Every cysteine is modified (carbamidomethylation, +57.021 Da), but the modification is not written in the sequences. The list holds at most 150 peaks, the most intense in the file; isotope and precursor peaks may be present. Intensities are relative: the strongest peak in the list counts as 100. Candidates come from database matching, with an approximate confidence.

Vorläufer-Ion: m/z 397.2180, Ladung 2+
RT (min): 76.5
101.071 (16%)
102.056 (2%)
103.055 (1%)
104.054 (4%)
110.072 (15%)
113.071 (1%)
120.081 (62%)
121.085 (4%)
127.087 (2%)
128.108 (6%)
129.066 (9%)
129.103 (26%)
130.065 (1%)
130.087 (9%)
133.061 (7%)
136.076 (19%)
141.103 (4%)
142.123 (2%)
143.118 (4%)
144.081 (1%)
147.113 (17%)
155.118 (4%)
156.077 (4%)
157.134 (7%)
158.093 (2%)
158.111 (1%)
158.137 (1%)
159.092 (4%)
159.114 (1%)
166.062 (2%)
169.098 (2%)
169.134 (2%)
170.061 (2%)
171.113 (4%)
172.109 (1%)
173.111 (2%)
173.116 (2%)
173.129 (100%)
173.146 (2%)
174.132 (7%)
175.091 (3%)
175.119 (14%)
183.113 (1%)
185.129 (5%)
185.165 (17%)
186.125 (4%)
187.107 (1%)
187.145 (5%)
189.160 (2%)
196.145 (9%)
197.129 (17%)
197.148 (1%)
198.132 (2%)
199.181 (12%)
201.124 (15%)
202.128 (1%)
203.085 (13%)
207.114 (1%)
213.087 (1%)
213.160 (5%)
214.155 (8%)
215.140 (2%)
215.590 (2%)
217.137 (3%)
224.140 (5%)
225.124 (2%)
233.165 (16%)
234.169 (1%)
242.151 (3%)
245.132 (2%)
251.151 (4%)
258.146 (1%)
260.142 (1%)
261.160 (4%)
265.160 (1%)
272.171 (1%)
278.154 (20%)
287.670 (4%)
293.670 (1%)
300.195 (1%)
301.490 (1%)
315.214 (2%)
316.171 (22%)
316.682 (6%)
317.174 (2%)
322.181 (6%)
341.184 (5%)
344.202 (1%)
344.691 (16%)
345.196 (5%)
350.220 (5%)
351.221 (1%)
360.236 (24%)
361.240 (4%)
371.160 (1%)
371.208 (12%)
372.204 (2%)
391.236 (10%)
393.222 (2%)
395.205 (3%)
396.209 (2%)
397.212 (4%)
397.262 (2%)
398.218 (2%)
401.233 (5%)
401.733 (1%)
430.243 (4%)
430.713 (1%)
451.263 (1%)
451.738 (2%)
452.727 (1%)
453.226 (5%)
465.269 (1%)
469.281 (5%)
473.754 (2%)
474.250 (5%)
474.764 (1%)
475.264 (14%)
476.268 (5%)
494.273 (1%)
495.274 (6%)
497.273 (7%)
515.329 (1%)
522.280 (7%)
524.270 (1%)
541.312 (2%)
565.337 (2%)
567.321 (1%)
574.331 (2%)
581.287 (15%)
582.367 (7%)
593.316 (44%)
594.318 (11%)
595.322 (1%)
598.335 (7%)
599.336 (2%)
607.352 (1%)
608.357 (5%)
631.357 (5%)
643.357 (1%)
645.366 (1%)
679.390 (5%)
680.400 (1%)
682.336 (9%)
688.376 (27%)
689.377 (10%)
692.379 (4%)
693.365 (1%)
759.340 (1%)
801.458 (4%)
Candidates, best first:
- TVAMLMK: 0.99
Mods: none
Molecular formula: C34H64N8O9S2
Calculated mass: 792.4238 Da
Mass error: -2.9 ppm
Intensity explained: 31%
Bond coverage: 6 of 6
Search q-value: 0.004
Stretches of unproven order: none
Fragment matches: 147.113 is y(1); 278.154 is y(2); 391.236 is y(3); 522.280 is y(4); 593.316 is y(5); 692.379 is y(6); 201.124 is b(2); 129.103 is y(1)-H2O; 130.087 is y(1)-NH3; 260.142 is y(2)-H2O; 183.113 is b(2)-H2O; 173.129 is a(2); 316.171 is internal-AML; 104.054 is imm(M); 174.132 is a(2) isotope; 202.128 is b(2) isotope; 317.174 is internal-AML isotope; 594.318 is y(5) isotope; 595.322 is y(5) 2nd isotope

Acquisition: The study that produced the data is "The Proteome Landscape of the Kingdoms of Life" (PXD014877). Recorded for this sample: organism: Gallus gallus; fraction: high-pH fraction 7. Protease for the digest: trypsin. Spectra from Q Exactive, fragmentation method HCD.